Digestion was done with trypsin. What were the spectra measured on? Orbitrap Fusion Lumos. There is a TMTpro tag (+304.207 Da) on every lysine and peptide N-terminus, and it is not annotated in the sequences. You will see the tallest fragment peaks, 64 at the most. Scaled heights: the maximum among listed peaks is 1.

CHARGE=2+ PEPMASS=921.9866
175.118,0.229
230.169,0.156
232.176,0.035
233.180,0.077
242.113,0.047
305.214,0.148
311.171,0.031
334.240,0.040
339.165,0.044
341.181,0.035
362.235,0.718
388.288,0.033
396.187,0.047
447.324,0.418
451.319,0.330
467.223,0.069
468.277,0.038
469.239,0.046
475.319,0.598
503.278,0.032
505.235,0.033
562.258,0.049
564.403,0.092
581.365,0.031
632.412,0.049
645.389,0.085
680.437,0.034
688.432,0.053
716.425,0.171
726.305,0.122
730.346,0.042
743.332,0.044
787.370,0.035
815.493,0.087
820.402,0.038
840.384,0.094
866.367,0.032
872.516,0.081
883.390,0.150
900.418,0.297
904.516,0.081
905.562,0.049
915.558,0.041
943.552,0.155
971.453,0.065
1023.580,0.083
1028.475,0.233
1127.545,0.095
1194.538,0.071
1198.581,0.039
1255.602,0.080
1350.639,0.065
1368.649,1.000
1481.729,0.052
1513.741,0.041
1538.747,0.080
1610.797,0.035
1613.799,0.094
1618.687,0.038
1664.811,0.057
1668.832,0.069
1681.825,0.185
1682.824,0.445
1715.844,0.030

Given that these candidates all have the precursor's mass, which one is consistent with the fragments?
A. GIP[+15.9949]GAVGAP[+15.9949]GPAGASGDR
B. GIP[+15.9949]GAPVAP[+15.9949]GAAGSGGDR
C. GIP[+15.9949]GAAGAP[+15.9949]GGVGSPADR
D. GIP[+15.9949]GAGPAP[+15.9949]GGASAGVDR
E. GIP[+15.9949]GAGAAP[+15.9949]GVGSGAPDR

A (GIP[+15.9949]GAVGAP[+15.9949]GPAGASGDR).

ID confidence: very likely
Peak identities:
175.118: y1+
505.235: y5+
562.258: y6+
730.346: y8+
787.370: y9+
900.418: y10+
971.453: y11+
1028.475: y12+
1127.545: y13+
1198.581: y14+
1255.602: y15+
1368.649: y16+
1481.729: y17+
362.235: b1+
475.319: b2+
645.389: b4+
716.425: b5+
815.493: b6+
872.516: b7+
943.552: b8+
883.390: y10-NH3+
1350.639: y16-H2O+
334.240: a1+
447.324: a2+
688.432: a5+
915.558: a8+
242.113: int(P[+15.9949]GA)
339.165: int(AP[+15.9949]GP)
341.181: int(P[+15.9949]GAV)
396.187: int(P[+15.9949]GPAG)
467.223: int(P[+15.9949]GPAGA)
469.239: int(P[+15.9949]GAVGA)
305.214: tag ion